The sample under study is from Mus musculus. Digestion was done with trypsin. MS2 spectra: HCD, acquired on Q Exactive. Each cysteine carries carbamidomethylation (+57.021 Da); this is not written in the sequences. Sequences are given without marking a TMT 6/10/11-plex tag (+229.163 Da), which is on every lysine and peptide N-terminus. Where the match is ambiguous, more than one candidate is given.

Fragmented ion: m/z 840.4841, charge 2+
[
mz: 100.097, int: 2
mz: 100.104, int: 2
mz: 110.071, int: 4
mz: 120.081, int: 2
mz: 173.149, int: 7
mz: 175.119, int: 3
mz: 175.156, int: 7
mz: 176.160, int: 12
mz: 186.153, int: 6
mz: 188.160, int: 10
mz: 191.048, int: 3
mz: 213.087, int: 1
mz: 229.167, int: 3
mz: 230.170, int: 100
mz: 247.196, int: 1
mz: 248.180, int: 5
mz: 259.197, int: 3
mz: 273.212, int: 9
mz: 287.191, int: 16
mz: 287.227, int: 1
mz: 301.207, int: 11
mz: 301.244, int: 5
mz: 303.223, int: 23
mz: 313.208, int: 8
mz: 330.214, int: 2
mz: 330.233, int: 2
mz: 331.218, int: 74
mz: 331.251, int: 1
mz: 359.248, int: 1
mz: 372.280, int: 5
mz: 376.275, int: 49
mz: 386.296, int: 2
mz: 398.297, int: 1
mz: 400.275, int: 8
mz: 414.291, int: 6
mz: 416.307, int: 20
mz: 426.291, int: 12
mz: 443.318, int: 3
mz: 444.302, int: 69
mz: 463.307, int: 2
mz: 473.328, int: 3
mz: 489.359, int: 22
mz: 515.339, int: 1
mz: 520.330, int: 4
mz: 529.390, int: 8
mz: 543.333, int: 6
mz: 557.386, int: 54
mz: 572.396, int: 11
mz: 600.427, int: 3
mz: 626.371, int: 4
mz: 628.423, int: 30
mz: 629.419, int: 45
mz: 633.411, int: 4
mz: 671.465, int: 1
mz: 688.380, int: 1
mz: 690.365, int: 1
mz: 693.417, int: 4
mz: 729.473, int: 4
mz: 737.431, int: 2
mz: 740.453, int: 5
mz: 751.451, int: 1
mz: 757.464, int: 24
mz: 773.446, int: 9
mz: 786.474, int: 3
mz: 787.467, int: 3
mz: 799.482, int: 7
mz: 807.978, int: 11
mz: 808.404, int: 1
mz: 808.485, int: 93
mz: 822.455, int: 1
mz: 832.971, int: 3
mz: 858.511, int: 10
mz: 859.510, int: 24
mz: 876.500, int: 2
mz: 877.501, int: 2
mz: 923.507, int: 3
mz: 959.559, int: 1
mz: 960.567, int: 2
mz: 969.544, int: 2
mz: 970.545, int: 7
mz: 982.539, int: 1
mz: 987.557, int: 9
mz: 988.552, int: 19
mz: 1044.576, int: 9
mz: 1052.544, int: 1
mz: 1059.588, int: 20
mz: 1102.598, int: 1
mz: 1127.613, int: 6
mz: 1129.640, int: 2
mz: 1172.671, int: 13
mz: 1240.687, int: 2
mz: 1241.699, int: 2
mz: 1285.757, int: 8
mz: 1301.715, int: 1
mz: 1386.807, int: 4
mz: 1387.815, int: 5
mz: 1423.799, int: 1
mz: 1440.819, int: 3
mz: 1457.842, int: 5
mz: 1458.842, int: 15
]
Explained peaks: 376.275 -> y1, 489.359 -> y2, 693.417 -> y4, 822.455 -> y5, 923.507 -> y6, 1052.544 -> y7, 331.218 -> b1, 444.302 -> b2, 557.386 -> b3, 628.423 -> b4, 757.464 -> b5, 858.511 -> b6, 987.557 -> b7, 1044.576 -> b8, 359.248 -> y1-NH3, 572.396 -> y3-CH4SO, 629.419 -> y4-CH4SO, 859.510 -> y6-CH4SO, 988.552 -> y7-CH4SO, 1059.588 -> y8-CH4SO, 1172.671 -> y9-CH4SO, 1285.757 -> y10-CH4SO, 426.291 -> b2-H2O, 969.544 -> b7-H2O, 1127.613 -> b9-CH4SO, 303.223 -> a1, 416.307 -> a2, 529.390 -> a3, 600.427 -> a4, 729.473 -> a5, 959.559 -> a7, 808.485 -> precursor-CH4SO(2+), 230.170 -> whole tag
Proposed peptide: TILAETEGM[+15.9949]LK
Match confidence: very strong
Modifications: oxidation on M9; Elemental formula: C68[13C]8H132N14[15N]2O23S; Error: -2.7 ppm; Bonds covered: 10 of 10; Source protein: Ribosome-binding protein 1 (Rrbp1, Q99PL5); Protein positions: 1332-1342; Precursor neutral mass: 1678.954 Da